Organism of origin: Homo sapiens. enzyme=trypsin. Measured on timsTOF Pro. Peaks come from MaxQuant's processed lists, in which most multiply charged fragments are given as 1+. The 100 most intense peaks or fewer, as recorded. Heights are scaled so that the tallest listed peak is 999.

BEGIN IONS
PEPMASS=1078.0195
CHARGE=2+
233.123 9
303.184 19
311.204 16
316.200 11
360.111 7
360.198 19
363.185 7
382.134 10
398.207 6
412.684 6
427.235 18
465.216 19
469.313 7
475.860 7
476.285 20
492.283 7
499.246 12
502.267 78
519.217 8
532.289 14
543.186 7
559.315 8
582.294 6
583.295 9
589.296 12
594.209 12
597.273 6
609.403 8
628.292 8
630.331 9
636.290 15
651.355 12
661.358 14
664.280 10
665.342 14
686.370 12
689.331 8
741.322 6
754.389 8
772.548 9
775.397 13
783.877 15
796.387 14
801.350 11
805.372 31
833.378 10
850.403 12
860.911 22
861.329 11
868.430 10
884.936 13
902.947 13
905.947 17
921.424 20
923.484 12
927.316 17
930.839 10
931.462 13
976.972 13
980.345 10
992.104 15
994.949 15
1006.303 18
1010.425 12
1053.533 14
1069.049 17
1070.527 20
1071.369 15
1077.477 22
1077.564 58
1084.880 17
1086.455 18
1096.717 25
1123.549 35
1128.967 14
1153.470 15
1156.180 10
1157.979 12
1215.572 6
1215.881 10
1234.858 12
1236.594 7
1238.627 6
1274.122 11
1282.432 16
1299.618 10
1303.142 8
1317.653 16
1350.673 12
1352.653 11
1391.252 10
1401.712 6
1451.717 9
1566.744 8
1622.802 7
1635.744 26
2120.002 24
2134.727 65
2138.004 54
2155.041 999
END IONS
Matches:
1. PAGLYSSENISNFNNALESK - probable
Monoisotopic mass: 2154.0229 Da; Precursor error: +0.7 ppm; Intensity explained: 51%; Backbone bonds with an ion: 7 of 19; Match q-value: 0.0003; Protein: PDZ and LIM domain protein 1 (PDLIM1, O00151); Protein positions: 147-166; Neutral mass: 2154.024 Da; Cleavage: one end was not made by the enzyme
What each peak is: 363.19 (y3); 502.27 (b5); 589.30 (b6); 661.36 (y6); 775.40 (y7); 783.88 (y14 2+); 805.37 (b8); 1123.55 (y10); 1215.57 (b12-H2O); 1350.67 (y12); 1566.74 (y14); 1635.74 (y15-H2O); 2155.04 (parent)